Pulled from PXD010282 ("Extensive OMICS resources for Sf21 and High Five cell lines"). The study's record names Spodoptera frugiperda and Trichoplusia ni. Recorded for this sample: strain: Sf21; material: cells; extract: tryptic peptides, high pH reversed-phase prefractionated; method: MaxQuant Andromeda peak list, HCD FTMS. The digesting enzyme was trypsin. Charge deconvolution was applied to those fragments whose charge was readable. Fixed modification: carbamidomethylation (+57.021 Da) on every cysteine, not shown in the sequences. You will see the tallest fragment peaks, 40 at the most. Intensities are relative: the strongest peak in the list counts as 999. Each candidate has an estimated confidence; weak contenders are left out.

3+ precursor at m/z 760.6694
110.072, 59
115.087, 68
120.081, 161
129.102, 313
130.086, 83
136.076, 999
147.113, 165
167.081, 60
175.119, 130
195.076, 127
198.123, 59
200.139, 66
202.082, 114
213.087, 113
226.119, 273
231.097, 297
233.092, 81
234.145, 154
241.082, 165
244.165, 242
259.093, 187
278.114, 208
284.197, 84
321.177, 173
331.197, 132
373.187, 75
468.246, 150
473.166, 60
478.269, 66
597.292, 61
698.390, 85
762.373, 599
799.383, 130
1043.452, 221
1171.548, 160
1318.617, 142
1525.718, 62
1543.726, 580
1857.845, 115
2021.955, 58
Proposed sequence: EEYNSNPQFKDETTEFSSK
P(correct): 99%
Elemental formula: C98H142N24O39; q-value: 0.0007; Protein: SFRICE_008020 (LOC118269726, A0A2H1VTQ6); Taxon: Spodoptera frugiperda; Observed mass: 2278.986 Da; Order taken from the database: Y3-N6, P7-Q8, D11-E12
Annotated peaks:
120.081	imm(F)
129.102	y1-H2O
130.086	y1-NH3
136.076	imm(Y)
147.113	y1
198.123	int(PQ-CO)
202.082	int(NS)
226.119	int(PQ)
231.097	a2
234.145	y2
241.082	b2-H2O
259.093	b2
278.114	int(YN)
321.177	y3
373.187	int(PQF)
468.246	y4
597.292	y5
799.383	y7
1043.452	y9
1171.548	y10
1318.617	y11
1525.718	y13-H2O
1543.726	y13